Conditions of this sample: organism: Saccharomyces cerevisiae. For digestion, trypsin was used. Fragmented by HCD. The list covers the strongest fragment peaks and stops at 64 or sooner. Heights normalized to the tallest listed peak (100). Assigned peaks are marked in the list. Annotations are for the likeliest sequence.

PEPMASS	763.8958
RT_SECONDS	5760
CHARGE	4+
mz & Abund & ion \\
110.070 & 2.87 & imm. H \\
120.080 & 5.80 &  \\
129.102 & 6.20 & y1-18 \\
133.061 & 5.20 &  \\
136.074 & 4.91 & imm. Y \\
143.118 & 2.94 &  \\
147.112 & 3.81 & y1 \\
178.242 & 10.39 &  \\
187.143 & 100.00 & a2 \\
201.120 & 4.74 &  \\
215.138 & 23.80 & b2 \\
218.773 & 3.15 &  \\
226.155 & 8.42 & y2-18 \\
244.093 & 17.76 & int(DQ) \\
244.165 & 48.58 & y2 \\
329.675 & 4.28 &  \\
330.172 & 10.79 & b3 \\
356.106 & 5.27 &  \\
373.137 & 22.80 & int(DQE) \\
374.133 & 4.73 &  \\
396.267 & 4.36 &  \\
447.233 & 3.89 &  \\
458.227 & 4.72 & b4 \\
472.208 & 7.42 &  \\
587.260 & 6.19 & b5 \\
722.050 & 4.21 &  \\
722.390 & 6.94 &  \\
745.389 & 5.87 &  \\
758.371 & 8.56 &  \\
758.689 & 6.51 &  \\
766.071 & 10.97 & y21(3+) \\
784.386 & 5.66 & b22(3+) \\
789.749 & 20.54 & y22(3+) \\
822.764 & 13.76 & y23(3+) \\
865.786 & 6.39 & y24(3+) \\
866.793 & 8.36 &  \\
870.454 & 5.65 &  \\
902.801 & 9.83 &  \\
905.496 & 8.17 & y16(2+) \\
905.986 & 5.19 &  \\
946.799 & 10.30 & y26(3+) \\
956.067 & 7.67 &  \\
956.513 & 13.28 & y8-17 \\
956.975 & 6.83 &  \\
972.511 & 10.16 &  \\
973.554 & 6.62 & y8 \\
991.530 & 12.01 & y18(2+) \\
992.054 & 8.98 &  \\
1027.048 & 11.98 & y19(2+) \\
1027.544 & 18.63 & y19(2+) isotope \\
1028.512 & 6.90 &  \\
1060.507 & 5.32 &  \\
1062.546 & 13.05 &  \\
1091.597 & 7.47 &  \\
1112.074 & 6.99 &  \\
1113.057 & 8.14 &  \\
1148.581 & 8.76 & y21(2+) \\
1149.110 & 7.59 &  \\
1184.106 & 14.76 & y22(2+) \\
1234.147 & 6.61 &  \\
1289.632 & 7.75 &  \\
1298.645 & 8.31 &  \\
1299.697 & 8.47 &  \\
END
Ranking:
- TIDQEVADQAATHIASVSELDRPVYVPK - fairly high
Chemical formula: C133H214N36O46; Monoisotopic mass: 3051.5513 Da; Mass error: +0.9 ppm; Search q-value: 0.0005; Precursor neutral mass: 3051.554 Da; Specificity: one end was not made by the enzyme; Order not fixed by the main ion series: T1-I2, D8-Q9, A11-T12, H13-L20, D21-R22, P23-V26